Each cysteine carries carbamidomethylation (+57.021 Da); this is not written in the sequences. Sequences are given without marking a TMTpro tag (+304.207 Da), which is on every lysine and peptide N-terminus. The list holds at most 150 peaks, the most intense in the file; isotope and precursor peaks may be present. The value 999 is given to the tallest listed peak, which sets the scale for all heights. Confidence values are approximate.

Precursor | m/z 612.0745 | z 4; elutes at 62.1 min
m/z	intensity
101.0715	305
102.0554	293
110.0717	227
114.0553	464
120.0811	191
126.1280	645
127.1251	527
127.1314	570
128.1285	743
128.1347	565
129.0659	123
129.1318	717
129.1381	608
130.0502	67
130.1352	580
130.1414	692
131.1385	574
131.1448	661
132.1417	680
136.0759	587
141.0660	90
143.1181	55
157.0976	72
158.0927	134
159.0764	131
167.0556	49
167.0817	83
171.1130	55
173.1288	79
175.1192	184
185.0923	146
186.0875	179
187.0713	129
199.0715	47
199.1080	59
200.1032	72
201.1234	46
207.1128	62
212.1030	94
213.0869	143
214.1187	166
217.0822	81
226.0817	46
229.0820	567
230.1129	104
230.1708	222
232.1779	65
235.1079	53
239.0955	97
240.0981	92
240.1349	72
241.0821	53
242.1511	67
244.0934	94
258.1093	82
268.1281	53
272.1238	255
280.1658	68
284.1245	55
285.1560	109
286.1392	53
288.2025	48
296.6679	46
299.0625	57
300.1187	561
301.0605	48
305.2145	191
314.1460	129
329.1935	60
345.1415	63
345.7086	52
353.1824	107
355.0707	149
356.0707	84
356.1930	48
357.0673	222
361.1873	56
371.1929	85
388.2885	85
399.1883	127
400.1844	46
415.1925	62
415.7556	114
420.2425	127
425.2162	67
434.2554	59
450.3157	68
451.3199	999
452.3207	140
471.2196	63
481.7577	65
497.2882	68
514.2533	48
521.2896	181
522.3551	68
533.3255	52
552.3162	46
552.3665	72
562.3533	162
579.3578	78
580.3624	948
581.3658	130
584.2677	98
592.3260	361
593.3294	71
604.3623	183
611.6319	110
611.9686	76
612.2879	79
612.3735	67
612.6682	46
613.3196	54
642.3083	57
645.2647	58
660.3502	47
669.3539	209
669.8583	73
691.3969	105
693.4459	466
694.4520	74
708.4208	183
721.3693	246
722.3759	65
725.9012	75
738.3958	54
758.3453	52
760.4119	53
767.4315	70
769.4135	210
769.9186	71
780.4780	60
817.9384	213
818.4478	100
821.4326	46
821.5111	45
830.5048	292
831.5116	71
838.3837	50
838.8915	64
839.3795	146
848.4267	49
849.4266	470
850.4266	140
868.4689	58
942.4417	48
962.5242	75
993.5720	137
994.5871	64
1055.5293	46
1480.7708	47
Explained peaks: 451.3199 = y1 | 580.3624 = y2 | 708.4208 = y3 | 821.5111 = y4 | 420.2425 = b1 | 521.2896 = b2 | 592.3260 = b3 | 721.3693 = b4 | 849.4266 = b5 | 562.3533 = y2-H2O | 691.3969 = y3-NH3 | 345.7086 = y3-H2O^2 | 821.4326 = a5 | 353.1824 = int(EQI-H2O) | 356.1930 = int(NLQ) | 371.1929 = int(EQI) | 471.2196 = int(NENL) | 101.0715 = immonium Q | 102.0554 = immonium E | 136.0759 = immonium Y | 305.2145 = tag ion | 126.1280 = reporter | 127.1251 = reporter | 127.1314 = reporter | 128.1285 = reporter | 128.1347 = reporter | 129.1318 = reporter | 129.1381 = reporter | 130.1352 = reporter | 130.1414 = reporter | 131.1385 = reporter | 131.1448 = reporter | 132.1417 = reporter | 452.3207 = y1 isotope | 581.3658 = y2 isotope | 593.3294 = b3 isotope | 722.3759 = b4 isotope | 850.4266 = b5 isotope
Proposed sequence: DTAEQIYAANENLQEK [0.99]
PTMs: only the fixed ones
Formula: C93[13C]14H171N23[15N]4O37
Calculated mass: 2444.2680 Da
Mass error: +0.4 ppm
Explained intensity: 54%
Backbone bonds with an ion: 9 of 15
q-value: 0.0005
Neutral mass: 2444.269 Da

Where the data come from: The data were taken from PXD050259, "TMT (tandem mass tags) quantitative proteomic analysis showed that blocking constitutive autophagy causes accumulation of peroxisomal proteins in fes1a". The sample is from Arabidopsis thaliana. Experimental condition: material: seedlings; medium: MS solid medium. Peptides were produced with trypsin as the protease. Instrument: Q Exactive HF (fragmentation by HCD).